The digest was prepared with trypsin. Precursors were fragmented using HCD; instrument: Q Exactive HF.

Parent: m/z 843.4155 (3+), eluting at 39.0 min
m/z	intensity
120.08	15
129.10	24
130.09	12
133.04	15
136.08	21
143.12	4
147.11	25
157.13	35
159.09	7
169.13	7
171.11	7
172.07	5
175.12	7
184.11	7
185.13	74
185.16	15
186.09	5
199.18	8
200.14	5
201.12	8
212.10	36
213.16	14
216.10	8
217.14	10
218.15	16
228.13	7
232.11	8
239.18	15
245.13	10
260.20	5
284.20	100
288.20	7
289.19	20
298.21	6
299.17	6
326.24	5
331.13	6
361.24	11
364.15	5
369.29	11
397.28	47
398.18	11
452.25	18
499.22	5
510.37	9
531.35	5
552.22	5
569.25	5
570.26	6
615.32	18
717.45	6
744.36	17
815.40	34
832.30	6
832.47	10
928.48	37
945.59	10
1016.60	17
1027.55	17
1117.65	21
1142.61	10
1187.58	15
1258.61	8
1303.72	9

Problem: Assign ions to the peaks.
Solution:
129.10  y1-H2O
130.09  y1-NH3
133.04  immonium C(cam)
136.08  immonium Y
143.12  internal IG-CO
147.11  y1
157.13  a2
171.11  internal IG
185.13  b2
186.09  internal NA
200.14  y2-H2O
201.12  y2-NH3
213.16  internal LV
216.10  internal NT
218.15  y2
228.13  internal IGG
284.20  b3
289.19  y3
326.24  internal LVI
364.15  internal AEY
369.29  a4
397.28  b4
452.25  y4
510.37  b5
615.32  y5
744.36  y6
815.40  y7
928.48  y8
1027.55  y9
1187.58  y10
1258.61  y11

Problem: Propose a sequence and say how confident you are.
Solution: ALVIIGGDDSNTNAC(cam)VLAEYYAAK (0.99)

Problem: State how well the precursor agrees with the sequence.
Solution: We calculate m/z 843.4161, so the error is -0.7 ppm.